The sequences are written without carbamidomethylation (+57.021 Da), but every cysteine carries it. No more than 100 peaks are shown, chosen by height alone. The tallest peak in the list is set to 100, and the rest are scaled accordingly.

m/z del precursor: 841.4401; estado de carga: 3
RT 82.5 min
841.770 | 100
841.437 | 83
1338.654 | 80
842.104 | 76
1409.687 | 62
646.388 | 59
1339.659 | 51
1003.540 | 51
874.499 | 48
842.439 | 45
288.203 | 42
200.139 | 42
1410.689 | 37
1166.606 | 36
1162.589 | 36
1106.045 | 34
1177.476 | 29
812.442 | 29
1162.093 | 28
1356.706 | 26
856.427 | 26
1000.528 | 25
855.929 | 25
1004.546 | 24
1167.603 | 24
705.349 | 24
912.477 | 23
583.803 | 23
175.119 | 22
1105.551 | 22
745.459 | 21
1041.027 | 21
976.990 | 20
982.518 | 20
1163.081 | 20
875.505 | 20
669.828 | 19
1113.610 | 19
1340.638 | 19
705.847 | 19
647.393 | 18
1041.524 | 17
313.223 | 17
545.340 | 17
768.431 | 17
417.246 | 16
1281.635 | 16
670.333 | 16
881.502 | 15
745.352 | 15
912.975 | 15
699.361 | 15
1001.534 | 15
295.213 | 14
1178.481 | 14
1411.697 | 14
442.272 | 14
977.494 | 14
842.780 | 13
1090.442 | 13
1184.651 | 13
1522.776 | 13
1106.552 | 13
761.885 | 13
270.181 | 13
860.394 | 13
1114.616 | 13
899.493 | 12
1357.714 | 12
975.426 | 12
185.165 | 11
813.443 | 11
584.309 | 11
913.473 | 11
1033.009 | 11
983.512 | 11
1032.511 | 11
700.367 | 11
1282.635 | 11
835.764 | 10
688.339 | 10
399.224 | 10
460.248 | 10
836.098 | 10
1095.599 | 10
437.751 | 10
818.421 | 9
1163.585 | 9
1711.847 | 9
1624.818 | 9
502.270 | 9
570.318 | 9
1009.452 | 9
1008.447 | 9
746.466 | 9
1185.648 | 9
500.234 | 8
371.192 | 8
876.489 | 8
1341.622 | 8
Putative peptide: AKLEQELSTLAGDYEEVTKELR [0.99]
Theoretical neutral mass: 2521.2912 Da; Precursor error: +2.9 ppm; Backbone bonds with an ion: 20 of 21; From protein: Paramyosin (100114679, A0A7M7H8N9); Organism: Nasonia vitripennis; Order taken from the database: A1-K2
Annotated peaks: 175.119 = y1; 200.139 = b2; 288.203 = y2; 295.213 = b3-H2O; 313.223 = b3; 371.192 = LEQ internal; 417.246 = y3; 437.751 = y7²⁺; 442.272 = b4; 500.234 = LEQE internal; 502.270 = y8²⁺; 545.340 = y4; 570.318 = b5; 583.803 = y9²⁺; 584.309 = y9²⁺+i; 646.388 = y5; 647.393 = y5+i; 669.828 = y11²⁺; 670.333 = y11²⁺+i; 699.361 = b6; 700.367 = b6+i; 705.349 = y12²⁺; 705.847 = y12²⁺+i; 745.459 = y6; 746.466 = y6+i; 761.885 = y13²⁺; 812.442 = b7; 813.443 = b7+i; 841.437 = parent³⁺; 841.770 = parent³⁺+i; 842.104 = parent³⁺+2i; 842.439 = parent³⁺+3i; 855.929 = y15²⁺; 856.427 = y15²⁺+i; 874.499 = y7; 875.505 = y7+i; 899.493 = b8; 912.477 = y16²⁺; 912.975 = y16²⁺+i; 913.473 = y16²⁺+2i; 976.990 = y17²⁺; 977.494 = y17²⁺+i; 982.518 = b9-H2O; 1000.528 = b9; 1001.534 = b9+i; 1003.540 = y8; 1004.546 = y8+i; 1032.511 = y18-NH3²⁺; 1033.009 = y18-NH3²⁺+i; 1041.027 = y18²⁺; 1041.524 = y18²⁺+i; 1095.599 = b10-H2O; 1105.551 = y19²⁺; 1106.045 = y19²⁺+i; 1106.552 = y19²⁺+2i; 1113.610 = b10; 1114.616 = b10+i; 1162.093 = y20²⁺; 1162.589 = y20²⁺+i; 1163.081 = y20²⁺+2i; 1163.585 = y20²⁺+3i; 1166.606 = y9; 1167.603 = y9+i; 1184.651 = b11; 1185.648 = b11+i; 1281.635 = y10; 1282.635 = y10+i; 1338.654 = y11; 1339.659 = y11+i; 1356.706 = b13; 1357.714 = b13+i; 1409.687 = y12; 1410.689 = y12+i; 1411.697 = y12+2i; 1522.776 = y13

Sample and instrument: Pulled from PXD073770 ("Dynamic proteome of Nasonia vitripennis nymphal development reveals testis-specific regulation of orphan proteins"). The sample was prepared from Nasonia vitripennis. Digest: trypsin. The instrument was Q Exactive HF.